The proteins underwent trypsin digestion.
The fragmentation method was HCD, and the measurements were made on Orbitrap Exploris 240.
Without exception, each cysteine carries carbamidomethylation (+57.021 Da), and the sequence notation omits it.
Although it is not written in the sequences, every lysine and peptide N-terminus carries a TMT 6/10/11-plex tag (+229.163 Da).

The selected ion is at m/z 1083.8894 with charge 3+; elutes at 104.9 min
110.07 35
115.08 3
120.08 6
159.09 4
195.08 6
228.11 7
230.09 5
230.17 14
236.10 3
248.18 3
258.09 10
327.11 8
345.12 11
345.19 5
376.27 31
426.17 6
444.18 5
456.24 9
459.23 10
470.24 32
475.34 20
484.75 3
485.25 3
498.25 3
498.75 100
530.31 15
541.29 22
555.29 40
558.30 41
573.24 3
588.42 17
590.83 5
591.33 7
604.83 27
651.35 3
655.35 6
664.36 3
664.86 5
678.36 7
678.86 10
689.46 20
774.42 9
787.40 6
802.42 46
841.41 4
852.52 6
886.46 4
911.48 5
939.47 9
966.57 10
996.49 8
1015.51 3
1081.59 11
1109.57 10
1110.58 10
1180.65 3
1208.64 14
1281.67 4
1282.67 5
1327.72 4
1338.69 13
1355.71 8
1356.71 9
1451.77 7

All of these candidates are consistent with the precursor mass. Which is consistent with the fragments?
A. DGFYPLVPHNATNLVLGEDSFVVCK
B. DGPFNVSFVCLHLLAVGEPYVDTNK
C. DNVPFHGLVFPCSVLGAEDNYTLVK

Best fit: C

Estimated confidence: 0.99
Assigned peaks: 110.07: immonium H, 120.08: immonium F, 195.08: int HG, 230.09: int PC-CO, 230.17: intact tag, 258.09: int PC, 327.11: int PCS-H2O, 345.12: int PCS, 345.19: b1, 376.27: y1, 444.18: int PCSV, 459.23: b2, 470.24: b6^2+, 475.34: y2, 498.75: b7^2+, 530.31: a3, 541.29: y7^2+, 555.29: b8^2+, 558.30: b3, 588.42: y3, 604.83: b9^2+, 651.35: int PFHGLV, 655.35: b4, 678.36: b10^2+, 678.86: b10^2+ isotope, 689.46: y4, 774.42: a5, 802.42: b5, 841.41: b13-H2O^2+, 852.52: y5, 911.48: a6, 939.47: b6, 966.57: y6, 996.49: b7, 1081.59: y7, 1109.57: b8, 1110.58: b8 isotope, 1180.65: a9, 1208.64: b9, 1281.67: y9, 1282.67: y9 isotope, 1327.72: a10, 1338.69: y10, 1355.71: b10, 1356.71: b10 isotope, 1451.77: y11